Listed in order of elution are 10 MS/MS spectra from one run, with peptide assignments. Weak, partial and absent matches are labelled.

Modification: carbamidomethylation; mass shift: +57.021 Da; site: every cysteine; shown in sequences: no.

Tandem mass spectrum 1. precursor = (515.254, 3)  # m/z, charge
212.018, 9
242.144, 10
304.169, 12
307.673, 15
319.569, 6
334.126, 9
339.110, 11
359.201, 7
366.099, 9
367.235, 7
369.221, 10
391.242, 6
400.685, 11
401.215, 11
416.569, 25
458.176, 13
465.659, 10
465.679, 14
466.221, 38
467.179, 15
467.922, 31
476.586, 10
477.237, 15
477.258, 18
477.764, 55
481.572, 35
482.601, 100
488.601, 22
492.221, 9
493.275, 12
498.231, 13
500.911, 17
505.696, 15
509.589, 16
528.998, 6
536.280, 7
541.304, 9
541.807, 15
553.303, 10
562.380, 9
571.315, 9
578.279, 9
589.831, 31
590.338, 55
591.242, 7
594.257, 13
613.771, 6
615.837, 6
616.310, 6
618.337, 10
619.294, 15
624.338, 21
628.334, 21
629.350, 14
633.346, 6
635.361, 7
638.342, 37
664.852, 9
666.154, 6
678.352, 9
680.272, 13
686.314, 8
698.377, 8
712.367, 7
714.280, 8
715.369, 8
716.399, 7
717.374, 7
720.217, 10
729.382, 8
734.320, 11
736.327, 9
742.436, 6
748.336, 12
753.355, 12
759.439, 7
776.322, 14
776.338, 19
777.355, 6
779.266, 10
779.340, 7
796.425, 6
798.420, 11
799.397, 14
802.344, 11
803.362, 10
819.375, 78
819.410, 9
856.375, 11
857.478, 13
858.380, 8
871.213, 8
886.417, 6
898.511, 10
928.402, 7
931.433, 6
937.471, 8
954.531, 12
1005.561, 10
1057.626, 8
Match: TPS[+79.9663]PKPLEGRPER, 0.60; alternatively T[+79.9663]PSPKPLEGRPER, 0.40
Too few site-determining ions to place the modification firmly.
What each peak is (best match):
- 401.215: y3
- 307.673: y5++
- 477.258: y8++
- 541.304: y9++
- 589.831: y10++
- 481.572: y12+++
- 366.099: b3
- 591.242: b5
- 624.338: y11-H3PO4++
- 493.275: b5-H3PO4
- 590.338: b6-H3PO4
- 482.601: precursor-H3PO4+++
- 509.589: precursor-NH3+++
- 553.303: internal PLEGR

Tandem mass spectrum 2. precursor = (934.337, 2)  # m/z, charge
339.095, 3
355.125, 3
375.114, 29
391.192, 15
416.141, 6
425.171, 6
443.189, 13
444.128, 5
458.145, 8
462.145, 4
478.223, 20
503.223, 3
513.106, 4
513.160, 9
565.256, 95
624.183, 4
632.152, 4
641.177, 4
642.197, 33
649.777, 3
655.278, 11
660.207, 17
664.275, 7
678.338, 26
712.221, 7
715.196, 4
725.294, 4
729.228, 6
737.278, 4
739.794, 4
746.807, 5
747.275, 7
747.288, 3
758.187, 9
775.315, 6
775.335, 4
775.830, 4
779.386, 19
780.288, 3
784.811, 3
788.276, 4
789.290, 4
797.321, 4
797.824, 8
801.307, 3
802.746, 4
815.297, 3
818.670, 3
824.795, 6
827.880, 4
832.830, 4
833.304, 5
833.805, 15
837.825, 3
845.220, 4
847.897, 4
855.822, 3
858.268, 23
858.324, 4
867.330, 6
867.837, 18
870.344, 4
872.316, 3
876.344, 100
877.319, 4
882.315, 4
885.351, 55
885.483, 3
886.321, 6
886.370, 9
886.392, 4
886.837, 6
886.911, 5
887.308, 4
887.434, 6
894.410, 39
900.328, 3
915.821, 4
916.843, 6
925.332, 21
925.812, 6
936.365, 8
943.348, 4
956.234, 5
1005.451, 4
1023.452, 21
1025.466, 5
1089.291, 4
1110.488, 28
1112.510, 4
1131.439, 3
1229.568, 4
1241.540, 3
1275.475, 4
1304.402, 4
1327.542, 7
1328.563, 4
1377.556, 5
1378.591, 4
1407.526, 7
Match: SDGDSS[+79.9663]ESEDTLSSSER, 0.90; alternatively SDGDS[+79.9663]SESEDTLSSSER, 0.05
Too few site-determining ions to place the modification firmly.
What each peak is (best match):
- 391.192: y3
- 478.223: y4
- 565.256: y5
- 678.338: y6
- 779.386: y7
- 894.410: y8
- 1023.452: y9
- 1110.488: y10
- 747.288: y13++
- 833.304: y15++
- 375.114: b4
- 462.145: b5
- 758.187: b7
- 845.220: b8
- 1089.291: b10
- 1005.451: y9-H2O
- 503.223: y9-H2O++
- 824.795: y15-NH3++
- 882.315: y16-NH3++
- 444.128: b5-H2O
- 660.207: b7-H3PO4
- 956.234: b9-H2O
- 885.351: precursor-H3PO4++
- 925.332: precursor-H2O++
- 925.812: precursor-NH3++

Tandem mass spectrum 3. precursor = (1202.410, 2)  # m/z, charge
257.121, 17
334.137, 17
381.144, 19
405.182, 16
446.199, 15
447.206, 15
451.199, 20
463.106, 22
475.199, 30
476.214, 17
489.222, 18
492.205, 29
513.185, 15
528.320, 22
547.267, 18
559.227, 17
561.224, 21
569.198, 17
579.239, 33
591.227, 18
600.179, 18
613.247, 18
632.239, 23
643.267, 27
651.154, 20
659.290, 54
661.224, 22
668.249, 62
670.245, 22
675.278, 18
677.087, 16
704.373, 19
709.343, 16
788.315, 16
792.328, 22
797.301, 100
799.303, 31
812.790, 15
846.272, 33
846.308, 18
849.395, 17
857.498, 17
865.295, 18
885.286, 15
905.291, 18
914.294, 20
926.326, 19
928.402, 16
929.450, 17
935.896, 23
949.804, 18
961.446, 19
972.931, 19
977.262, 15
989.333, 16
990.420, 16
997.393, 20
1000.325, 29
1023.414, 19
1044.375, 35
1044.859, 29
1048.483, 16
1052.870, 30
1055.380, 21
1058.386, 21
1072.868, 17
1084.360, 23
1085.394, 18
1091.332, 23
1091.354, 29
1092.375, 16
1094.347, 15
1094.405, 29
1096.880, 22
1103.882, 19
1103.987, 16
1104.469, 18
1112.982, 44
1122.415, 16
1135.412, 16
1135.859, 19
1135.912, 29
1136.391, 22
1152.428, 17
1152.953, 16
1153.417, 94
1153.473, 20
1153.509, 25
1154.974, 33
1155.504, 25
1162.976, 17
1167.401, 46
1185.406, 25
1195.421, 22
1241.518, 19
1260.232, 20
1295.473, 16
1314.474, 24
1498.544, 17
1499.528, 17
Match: AFGESSTES[+79.9663]DEEEEEGCGHTH, 0.65; alternatively AFGESST[+79.9663]ESDEEEEEGCGHTH, 0.20; alternatively AFGESS[+79.9663]TESDEEEEEGCGHTH, 0.10
Too few site-determining ions to place the modification firmly.
What each peak is (best match):
- 257.121: y2
- 451.199: y4
- 668.249: y6
- 797.301: y7
- 926.326: y8
- 1055.380: y9
- 1000.325: y17++
- 405.182: b4
- 492.205: b5
- 579.239: b6
- 1091.354: b10
- 1295.473: y11-H2O
- 1044.375: y19-H3PO4++
- 1084.360: y19-H2O++
- 561.224: b6-H2O
- 1122.415: b11-H3PO4
- 1153.417: precursor-H3PO4++
- 334.137: internal FGE

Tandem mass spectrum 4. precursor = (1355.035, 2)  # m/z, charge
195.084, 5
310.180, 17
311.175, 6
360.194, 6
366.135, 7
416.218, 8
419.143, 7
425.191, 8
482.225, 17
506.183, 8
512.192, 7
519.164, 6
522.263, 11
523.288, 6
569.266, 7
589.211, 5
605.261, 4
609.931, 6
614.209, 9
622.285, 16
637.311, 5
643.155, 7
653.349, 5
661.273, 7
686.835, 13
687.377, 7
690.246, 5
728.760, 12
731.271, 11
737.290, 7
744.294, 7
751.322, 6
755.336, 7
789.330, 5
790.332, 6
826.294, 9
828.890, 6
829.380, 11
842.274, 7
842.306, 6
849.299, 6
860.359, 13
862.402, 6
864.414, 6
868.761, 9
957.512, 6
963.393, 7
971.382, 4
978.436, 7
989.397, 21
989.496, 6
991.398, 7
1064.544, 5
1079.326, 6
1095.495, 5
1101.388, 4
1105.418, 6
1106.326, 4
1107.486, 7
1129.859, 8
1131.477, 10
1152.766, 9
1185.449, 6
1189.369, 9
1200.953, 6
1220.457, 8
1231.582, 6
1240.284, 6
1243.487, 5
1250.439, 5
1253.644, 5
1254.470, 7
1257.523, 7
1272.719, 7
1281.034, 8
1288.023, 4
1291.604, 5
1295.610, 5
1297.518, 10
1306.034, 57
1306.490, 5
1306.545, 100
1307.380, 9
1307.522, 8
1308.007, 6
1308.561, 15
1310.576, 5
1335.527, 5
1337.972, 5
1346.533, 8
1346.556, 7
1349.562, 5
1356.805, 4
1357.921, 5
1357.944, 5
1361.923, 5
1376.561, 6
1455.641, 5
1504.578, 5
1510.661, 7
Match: KTEGDEEAEEEQEENLEAS[+79.9663]GDYK, 0.99
What each peak is:
- 310.180: y2
- 482.225: y4
- 849.299: y7
- 416.218: b4
- 789.330: b7
- 860.359: b8
- 989.397: b9
- 1504.578: b13
- 622.285: y6-H3PO4
- 751.322: y7-H3PO4
- 864.414: y8-H3PO4
- 978.436: y9-H3PO4
- 1107.486: y10-H3PO4
- 971.382: b9-H2O
- 744.294: b13-NH3++
- 1105.418: b19-H2O++
- 1306.034: precursor-H3PO4++
- 1346.533: precursor-NH3++
- 1306.545: precursor-H3PO4++ isotope

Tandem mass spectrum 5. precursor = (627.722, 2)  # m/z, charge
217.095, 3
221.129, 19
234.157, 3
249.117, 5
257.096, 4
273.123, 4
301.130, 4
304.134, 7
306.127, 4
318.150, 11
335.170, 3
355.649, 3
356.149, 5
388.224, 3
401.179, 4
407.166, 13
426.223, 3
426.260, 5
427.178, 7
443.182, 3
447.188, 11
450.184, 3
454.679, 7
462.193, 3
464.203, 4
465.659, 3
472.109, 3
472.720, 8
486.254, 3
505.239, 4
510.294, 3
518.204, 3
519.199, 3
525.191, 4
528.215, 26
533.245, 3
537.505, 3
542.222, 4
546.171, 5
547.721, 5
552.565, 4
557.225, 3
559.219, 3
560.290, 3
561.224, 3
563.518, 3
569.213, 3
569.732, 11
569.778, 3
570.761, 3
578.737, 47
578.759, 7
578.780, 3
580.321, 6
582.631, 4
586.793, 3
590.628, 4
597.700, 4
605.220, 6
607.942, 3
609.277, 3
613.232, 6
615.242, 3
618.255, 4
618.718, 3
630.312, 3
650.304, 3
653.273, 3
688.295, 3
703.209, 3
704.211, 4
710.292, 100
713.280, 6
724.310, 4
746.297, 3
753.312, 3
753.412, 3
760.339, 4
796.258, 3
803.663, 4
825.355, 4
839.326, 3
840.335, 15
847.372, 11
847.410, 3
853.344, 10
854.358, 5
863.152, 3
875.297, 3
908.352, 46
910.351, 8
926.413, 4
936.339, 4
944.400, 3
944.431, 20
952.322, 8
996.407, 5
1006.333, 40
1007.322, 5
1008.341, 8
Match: TFS[+79.9663]EPGDHPGM, 0.99
What each peak is:
- 304.134: y3
- 613.232: y6
- 710.292: y7
- 355.649: y7++
- 839.326: y8
- 1006.333: y9
- 908.352: y9-H3PO4
- 454.679: y9-H3PO4++
- 528.215: y10-H3PO4++
- 318.150: b3-H3PO4
- 447.188: b4-H3PO4
- 796.258: b7-H2O
- 853.344: b8-H3PO4
- 427.178: b8-H3PO4++
- 221.129: a2
- 578.737: precursor-H3PO4++
- 618.718: precursor-H2O++
- 407.166: internal PGDH

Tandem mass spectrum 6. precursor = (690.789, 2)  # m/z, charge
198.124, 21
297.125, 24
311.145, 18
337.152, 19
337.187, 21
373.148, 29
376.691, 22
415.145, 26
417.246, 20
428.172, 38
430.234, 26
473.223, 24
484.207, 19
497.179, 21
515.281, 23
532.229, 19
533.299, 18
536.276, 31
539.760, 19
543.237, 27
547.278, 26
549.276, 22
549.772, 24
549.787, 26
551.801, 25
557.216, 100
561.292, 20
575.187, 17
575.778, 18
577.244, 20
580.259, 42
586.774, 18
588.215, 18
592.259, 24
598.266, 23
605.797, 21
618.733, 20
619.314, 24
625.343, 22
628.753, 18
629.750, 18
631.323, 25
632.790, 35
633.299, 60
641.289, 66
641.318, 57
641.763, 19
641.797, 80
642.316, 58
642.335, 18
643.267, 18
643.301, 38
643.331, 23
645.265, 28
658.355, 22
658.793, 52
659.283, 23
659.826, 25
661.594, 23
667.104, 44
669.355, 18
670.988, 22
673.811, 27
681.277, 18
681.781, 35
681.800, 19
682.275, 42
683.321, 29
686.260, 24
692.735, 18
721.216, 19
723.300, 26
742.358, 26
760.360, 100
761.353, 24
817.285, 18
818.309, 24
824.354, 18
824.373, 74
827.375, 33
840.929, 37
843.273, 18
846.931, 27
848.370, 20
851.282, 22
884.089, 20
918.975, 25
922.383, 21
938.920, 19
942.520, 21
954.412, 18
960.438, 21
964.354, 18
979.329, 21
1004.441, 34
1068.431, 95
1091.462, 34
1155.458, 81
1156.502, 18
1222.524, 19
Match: GS[-18.0106]VSDEEM[+15.9949]MELR, 0.45; alternatively GS[-18.0106]VSDEEMM[+15.9949]ELR, 0.40
Too few site-determining ions to place the modification firmly.
What each peak is (best match):
- 417.246: y3
- 824.373: y6
- 1068.431: y8
- 1155.458: y9
- 428.172: b5
- 557.216: b6
- 686.260: b7
- 964.354: b9
- 631.323: y5-CH4SO
- 760.360: y6-CH4SO
- 1091.462: y9-CH4SO
- 198.124: a3
- 658.793: precursor-CH4SO++
- 681.781: precursor-H2O++
- 682.275: precursor-NH3++

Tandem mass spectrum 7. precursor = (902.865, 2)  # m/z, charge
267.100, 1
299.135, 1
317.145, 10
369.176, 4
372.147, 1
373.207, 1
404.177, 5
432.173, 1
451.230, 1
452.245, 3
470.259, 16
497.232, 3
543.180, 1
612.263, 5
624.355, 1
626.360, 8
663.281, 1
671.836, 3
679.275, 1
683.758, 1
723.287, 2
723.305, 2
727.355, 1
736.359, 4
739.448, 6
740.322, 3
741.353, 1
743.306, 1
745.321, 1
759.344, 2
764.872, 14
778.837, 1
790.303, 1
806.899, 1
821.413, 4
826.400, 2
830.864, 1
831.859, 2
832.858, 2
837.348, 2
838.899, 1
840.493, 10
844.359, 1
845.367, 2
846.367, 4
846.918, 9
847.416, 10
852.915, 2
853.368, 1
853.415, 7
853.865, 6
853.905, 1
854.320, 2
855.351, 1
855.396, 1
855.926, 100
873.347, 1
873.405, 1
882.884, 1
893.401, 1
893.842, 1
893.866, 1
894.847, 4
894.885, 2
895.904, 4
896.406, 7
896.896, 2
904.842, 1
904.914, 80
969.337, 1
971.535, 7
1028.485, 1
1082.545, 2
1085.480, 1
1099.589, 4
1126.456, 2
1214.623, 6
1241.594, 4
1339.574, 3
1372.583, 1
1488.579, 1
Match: SYIGSNHSS[+79.9663]LGSMSPSN, 0.75; alternatively SYIGSNHS[+79.9663]SLGSMSPSN, 0.05
Too few site-determining ions to place the modification firmly.
What each peak is (best match):
- 317.145: y3
- 404.177: y4
- 679.275: y7
- 759.344: b7
- 846.367: b8
- 1126.456: b10
- 1488.579: b14
- 299.135: y3-H2O
- 683.758: y13-H2O++
- 1028.485: b10-H3PO4
- 853.865: precursor-H3PO4++
- 893.866: precursor-H2O++

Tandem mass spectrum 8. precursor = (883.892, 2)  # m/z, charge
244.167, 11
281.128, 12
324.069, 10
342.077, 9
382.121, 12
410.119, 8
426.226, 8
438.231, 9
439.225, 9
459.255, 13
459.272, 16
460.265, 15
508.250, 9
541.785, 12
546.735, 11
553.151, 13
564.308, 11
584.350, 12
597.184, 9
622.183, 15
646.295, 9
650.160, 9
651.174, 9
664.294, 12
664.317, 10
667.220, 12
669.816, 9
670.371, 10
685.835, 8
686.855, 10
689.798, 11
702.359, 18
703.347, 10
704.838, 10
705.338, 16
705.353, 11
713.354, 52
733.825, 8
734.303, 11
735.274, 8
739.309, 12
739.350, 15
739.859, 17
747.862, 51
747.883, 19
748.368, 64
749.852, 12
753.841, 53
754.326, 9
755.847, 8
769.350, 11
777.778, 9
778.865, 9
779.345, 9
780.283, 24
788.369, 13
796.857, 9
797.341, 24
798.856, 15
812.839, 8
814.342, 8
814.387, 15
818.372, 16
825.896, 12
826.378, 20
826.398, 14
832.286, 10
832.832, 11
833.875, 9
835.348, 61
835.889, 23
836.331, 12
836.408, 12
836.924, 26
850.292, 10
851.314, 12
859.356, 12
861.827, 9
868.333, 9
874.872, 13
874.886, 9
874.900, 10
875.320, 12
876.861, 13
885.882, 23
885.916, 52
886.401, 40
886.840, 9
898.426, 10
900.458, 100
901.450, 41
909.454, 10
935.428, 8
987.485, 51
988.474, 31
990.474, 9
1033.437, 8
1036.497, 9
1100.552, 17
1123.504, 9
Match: SSS[+79.9663]PNNLSPTGWSQPK, 0.70
What each peak is:
- 244.167: y2
- 459.255: y4
- 702.359: y6
- 900.458: y8
- 987.485: y9
- 1100.552: y10
- 713.354: y13++
- 796.857: y14++
- 667.220: b6
- 780.283: b7
- 541.785: y10-H2O++
- 704.838: y13-NH3++
- 747.862: y14-H3PO4++
- 769.350: b8-H3PO4
- 850.292: b8-NH3
- 874.886: precursor-H2O++
- 439.225: internal PNNL
- 705.338: y13-NH3++ isotope
- 748.368: y14-H3PO4++ isotope

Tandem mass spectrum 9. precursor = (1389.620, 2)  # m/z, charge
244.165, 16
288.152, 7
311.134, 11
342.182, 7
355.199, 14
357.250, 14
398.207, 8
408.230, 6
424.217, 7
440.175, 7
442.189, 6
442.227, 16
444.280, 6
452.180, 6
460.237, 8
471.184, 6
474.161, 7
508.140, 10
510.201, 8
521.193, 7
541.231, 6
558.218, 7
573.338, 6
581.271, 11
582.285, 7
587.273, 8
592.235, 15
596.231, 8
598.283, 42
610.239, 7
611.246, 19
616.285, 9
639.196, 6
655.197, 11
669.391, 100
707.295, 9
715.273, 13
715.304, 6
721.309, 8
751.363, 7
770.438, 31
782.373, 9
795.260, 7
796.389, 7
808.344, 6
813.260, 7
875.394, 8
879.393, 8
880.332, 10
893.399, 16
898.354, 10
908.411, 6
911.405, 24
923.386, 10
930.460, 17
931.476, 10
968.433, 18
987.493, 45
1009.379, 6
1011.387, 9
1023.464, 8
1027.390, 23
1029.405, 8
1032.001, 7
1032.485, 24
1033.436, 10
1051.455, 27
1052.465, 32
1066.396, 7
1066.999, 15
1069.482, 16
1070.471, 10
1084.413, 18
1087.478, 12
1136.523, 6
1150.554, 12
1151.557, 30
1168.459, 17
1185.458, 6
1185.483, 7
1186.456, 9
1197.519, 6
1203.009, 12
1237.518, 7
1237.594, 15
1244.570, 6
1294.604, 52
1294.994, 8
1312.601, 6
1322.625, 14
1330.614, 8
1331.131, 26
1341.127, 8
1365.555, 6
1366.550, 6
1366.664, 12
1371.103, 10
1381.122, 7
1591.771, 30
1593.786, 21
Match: TASISSS[+79.9663]PSEGTPTVGSYGCTPQSLPK as its M+2 isotope, 0.75; alternatively TASISS[+79.9663]SPSEGTPTVGSYGCTPQSLPK as its M+2 isotope, 0.15; alternatively TASISSSPS[+79.9663]EGTPTVGSYGCTPQSLPK as its M+2 isotope, 0.05
Too few site-determining ions to place the modification firmly.
What each peak is (best match):
- 244.165: y2
- 357.250: y3
- 444.280: y4
- 669.391: y6
- 770.438: y7
- 930.460: y8
- 987.493: y9
- 1150.554: y10
- 1237.594: y11
- 1294.604: y12
- 1591.771: y15
- 796.389: y15++
- 1032.001: y20++
- 460.237: b5
- 898.354: b9
- 1027.390: b10
- 1084.413: b11
- 1185.458: b12
- 1023.464: y20-NH3++
- 355.199: b4-H2O
- 442.227: b5-H2O
- 616.285: b7-H3PO4
- 880.332: b9-H2O
- 1009.379: b10-H2O
- 1066.396: b11-H2O
- 1087.478: b12-H3PO4
- 1365.555: b14-H2O
- 1151.557: y10 isotope
- 1186.456: b12 isotope
- 1366.550: b14-H2O isotope

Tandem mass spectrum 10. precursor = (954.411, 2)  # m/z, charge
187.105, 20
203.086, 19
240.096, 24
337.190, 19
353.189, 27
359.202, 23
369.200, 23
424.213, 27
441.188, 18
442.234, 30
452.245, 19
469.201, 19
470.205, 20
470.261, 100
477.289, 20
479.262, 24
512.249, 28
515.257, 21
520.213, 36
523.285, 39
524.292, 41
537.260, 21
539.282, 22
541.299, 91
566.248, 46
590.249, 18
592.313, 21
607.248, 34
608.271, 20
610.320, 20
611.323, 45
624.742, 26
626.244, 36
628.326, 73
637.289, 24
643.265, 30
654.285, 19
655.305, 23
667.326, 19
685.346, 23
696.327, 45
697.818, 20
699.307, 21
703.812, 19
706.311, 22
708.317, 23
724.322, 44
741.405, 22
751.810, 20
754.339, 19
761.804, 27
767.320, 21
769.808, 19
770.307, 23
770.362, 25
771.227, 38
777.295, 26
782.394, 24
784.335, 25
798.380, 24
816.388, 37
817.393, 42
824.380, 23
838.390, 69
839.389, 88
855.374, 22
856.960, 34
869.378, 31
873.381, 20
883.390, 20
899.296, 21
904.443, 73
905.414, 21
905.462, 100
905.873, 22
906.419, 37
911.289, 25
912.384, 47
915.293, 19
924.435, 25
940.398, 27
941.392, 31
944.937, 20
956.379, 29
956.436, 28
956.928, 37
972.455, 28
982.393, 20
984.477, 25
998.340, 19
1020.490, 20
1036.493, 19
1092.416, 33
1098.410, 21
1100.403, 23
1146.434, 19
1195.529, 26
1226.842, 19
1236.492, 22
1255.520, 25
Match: VSSPVASGMSS[+79.9663]PSGGSTVSF, 0.70; alternatively VSSPVASGMS[+79.9663]SPSGGSTVSF, 0.10
Too few site-determining ions to place the modification firmly.
What each peak is (best match):
- 838.390: y9
- 1092.416: y11
- 187.105: b2
- 470.261: b5
- 541.299: b6
- 628.326: b7
- 685.346: b8
- 816.388: b9
- 452.245: b5-H2O
- 523.285: b6-H2O
- 610.320: b7-H2O
- 798.380: b9-H2O
- 1236.492: b13-H2O
- 905.414: precursor-H3PO4++

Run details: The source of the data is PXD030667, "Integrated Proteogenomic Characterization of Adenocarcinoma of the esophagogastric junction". Material from Homo sapiens was analysed. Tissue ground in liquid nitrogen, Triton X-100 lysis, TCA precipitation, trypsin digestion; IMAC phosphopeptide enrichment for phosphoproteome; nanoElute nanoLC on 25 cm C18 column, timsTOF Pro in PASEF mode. Peptides were produced with trypsin as the protease.